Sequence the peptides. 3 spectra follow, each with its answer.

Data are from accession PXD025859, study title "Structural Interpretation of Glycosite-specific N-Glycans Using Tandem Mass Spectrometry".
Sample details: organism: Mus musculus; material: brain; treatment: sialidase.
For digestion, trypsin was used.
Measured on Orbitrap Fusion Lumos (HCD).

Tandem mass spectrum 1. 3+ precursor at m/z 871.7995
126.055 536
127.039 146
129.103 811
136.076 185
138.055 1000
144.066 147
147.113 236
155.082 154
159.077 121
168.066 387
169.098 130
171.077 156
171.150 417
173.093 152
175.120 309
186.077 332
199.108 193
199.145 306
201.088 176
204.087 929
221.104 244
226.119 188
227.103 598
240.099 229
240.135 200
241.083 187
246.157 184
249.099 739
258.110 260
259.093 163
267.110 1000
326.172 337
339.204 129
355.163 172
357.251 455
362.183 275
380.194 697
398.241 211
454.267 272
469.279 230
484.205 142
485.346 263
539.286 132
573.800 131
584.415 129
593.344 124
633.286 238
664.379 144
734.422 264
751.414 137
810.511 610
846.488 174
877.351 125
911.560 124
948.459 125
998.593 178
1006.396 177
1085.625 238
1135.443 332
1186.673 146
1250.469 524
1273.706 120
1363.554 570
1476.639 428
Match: VVASVHASISGSSASSTSSTPEVKPLK (0.99)
Chemical formula: C111H189N31O41; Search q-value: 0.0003
Annotated peaks: [(147.113, "y1"), (357.251, "y3"), (485.346, "y4"), (584.415, "y5"), (810.511, "y7"), (911.560, "y8"), (998.593, "y9"), (1085.625, "y10"), (1186.673, "y11"), (1273.706, "y12"), (199.145, "b2"), (593.344, "b6"), (664.379, "b7"), (751.414, "b8"), (129.103, "y1-18"), (339.204, "b4-18"), (846.488, "b9-18"), (539.286, "b12-18(2+)"), (171.150, "a2"), (326.172, "internal-PEV"), (454.267, "internal-PEVK")]
Likely co-fragmented peptide: EHLLDEEEDEEEAR (2+), giving y1 175.120, y2 246.157, b2 267.110, b3 380.194, y5 633.286, y7 877.351, y8 1006.396, y9 1135.443, y10 1250.469, y11 1363.554, y12 1476.639

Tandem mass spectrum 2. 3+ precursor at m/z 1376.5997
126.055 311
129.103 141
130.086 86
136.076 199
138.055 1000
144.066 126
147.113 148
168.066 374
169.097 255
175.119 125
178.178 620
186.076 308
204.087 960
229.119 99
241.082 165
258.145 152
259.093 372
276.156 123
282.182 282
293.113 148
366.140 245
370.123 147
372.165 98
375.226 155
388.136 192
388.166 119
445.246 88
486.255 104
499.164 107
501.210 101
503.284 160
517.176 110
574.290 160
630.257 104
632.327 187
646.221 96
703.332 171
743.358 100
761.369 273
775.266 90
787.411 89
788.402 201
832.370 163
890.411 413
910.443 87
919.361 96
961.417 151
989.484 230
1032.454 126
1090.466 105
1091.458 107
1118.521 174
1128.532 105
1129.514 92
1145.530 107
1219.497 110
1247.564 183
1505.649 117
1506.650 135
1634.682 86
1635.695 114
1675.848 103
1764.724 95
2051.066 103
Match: GMQAMDGEVLLPALYEEEEEEEEEEEEVEEEQVEK selected as M+1 (0.90)
Chemical formula: C172H264N38O75S2
Annotated peaks: [(147.113, "y1"), (276.156, "y2"), (375.226, "y3"), (503.284, "y4"), (632.327, "y5"), (761.369, "y6"), (890.411, "y7"), (989.484, "y8"), (1118.521, "y9"), (1247.564, "y10"), (1505.649, "y12"), (1634.682, "y13"), (388.166, "b4"), (919.361, "b9"), (1032.454, "b10"), (1145.530, "b11"), (129.103, "y1-18"), (130.086, "y1-17"), (258.145, "y2-18"), (486.255, "y4-17"), (743.358, "y6-18"), (282.182, "internal-LPA"), (370.123, "internal-EEE-18"), (388.136, "internal-EEE"), (445.246, "internal-PALY"), (517.176, "internal-EEEE"), (574.290, "internal-PALYE"), (703.332, "internal-PALYEE"), (136.076, "imm(Y)"), (1506.650, "y12 isotope"), (1635.695, "y13 isotope")]

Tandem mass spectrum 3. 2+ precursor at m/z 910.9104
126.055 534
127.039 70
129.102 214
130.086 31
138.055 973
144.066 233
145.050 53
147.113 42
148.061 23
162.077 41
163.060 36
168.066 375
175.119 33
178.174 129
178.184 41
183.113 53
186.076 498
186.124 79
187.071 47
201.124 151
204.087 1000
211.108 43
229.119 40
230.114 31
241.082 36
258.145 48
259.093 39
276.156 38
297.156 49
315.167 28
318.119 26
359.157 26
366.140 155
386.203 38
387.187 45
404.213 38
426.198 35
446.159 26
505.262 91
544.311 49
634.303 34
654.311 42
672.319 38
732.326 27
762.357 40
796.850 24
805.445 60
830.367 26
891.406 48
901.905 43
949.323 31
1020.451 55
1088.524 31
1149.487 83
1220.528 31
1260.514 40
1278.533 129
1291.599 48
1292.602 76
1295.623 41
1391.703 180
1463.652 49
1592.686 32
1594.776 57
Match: VEGEKEEEEGKDGEEK (0.85); or VEEGKEEEEGKDGEEK (0.05)
Chemical formula: C73H117N19O35; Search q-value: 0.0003; Protein match: GDNF-inducible zinc finger protein 1 (Gzf1, Q4VBD9)
Annotated peaks, taking the likeliest candidate: [(147.113, "y1"), (276.156, "y2"), (762.357, "y7"), (891.406, "y8"), (1020.451, "y9"), (1149.487, "y10"), (1278.533, "y11"), (1592.686, "y14"), (796.850, "y14(2+)"), (229.119, "b2"), (672.319, "b6"), (129.102, "y1-18"), (130.086, "y1-17"), (387.187, "y3-18"), (1260.514, "y11-18"), (211.108, "b2-18"), (654.311, "b6-18"), (201.124, "a2"), (258.145, "a3"), (901.905, "prec-18(2+)")]